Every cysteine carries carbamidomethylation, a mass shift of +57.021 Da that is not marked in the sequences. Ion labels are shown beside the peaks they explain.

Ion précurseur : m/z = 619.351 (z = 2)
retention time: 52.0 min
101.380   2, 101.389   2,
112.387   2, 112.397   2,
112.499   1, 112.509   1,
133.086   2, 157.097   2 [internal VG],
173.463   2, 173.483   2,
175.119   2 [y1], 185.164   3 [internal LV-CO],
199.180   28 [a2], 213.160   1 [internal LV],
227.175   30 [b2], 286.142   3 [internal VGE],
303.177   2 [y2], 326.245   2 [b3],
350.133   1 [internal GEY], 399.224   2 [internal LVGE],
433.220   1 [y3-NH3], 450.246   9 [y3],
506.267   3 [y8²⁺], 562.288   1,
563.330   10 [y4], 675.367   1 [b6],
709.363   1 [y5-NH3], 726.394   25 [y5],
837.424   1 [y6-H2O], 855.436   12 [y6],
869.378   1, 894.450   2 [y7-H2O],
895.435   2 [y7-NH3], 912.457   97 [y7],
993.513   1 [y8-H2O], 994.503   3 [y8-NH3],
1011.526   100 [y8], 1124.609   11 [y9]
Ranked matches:
#1 ILVGEYLFQR	0.99
PTMs: none; Cleavages seen: 9 of 9; Order not shown by the fragments: none

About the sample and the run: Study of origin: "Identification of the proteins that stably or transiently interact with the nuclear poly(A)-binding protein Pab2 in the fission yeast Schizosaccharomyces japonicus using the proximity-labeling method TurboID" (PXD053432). The sample was prepared from Schizosaccharomyces japonicus. Sample conditions: material: vegetative cells; genotype: parental strain (untagged); treatment: no bait (parental control); extract: streptavidin enrichment of biotinylated proteins. Cleaved with trypsin. Spectra were acquired by HCD fragmentation; the instrument was Orbitrap Fusion.